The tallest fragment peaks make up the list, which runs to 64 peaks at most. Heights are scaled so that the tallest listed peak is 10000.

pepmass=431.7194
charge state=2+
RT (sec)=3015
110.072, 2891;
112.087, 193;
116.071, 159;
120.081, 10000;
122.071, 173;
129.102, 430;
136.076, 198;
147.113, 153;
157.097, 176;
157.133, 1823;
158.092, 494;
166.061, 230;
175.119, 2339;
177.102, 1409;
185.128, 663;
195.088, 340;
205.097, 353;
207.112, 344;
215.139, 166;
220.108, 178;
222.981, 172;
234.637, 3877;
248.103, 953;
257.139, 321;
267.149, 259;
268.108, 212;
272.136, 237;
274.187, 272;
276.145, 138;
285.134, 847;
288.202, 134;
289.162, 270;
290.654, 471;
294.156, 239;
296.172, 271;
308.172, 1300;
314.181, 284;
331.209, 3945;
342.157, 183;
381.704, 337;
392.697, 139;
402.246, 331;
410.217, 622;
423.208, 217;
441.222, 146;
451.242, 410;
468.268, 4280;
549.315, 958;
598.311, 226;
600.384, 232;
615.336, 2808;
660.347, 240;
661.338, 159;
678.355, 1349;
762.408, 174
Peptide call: (+43.01)-GFFHGVR, 0.99
Molecular formula: C40H55N13O9
Matched intensity: 76%
Source protein: Tricarboxylate transport protein, mitochondrial (SLC25A1, P53007)
Location: 163-169
Neutral mass: 861.424 Da
Stretches of unproven order: none
Matched peaks:
- 110.072: imm H
- 112.087: imm R-NH3
- 120.081: imm F
- 129.102: internal GV-CO
- 157.097: internal GV
- 158.092: y1-NH3
- 175.119: y1
- 195.088: internal HG
- 220.108: a2
- 234.637: y4^2+
- 248.103: b2
- 257.139: internal FH-CO
- 274.187: y2
- 285.134: internal FH
- 294.156: internal HGV
- 308.172: y5^2+
- 314.181: y3-NH3
- 331.209: y3
- 342.157: internal FHG
- 381.704: y6^2+
- 423.208: precursor-NH3^2+
- 441.222: internal FHGV
- 451.242: y4-NH3
- 468.268: y4
- 598.311: y5-NH3
- 615.336: y5
- 762.408: y6

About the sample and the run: The sample derives from Homo sapiens. The digestion used trypsin. Fragmented using HCD.